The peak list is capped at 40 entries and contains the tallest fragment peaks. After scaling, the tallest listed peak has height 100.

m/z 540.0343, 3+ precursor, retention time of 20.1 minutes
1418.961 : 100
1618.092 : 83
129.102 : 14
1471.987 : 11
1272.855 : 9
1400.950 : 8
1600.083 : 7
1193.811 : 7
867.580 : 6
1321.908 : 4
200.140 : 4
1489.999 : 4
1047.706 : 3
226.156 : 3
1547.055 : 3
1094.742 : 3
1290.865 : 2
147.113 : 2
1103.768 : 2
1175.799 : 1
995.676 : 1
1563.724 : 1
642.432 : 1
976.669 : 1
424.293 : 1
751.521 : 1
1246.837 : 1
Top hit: AKPKVVKPKKAAPKK
Estimated confidence: confident
Alternative assignments: nothing close
Modifications: none | Chemical formula: C76H140N22O16 | Matched intensity: 87% | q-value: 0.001 | Protein match: Histone H1.2 (H1-2, P16403) | Species: Homo sapiens
Peak labels: 147.113 [y1], 642.432 [y6], 867.580 [y8], 995.676 [y9], 1094.742 [y10], 1193.811 [y11], 1321.908 [y12], 1418.961 [y13], 1547.055 [y14], 200.140 [b2], 751.521 [b7], 976.669 [b9], 1175.799 [b11], 1246.837 [b12], 1471.987 [b14], 129.102 [y1-18], 1618.092 [prec], 226.156 [int(KP)], 424.293 [int(PKVV)]

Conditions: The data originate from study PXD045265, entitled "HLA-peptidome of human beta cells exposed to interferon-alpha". Sample organism: Homo sapiens. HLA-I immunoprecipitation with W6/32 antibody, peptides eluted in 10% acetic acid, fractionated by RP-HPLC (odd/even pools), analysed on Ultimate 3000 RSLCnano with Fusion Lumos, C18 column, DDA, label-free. Recorded for this sample: strain: ECN90 beta-cell line; material: pancreatic beta cells; treatment: interferon-alpha; fraction: odd HPLC fractions pool. Protease digestion: not performed.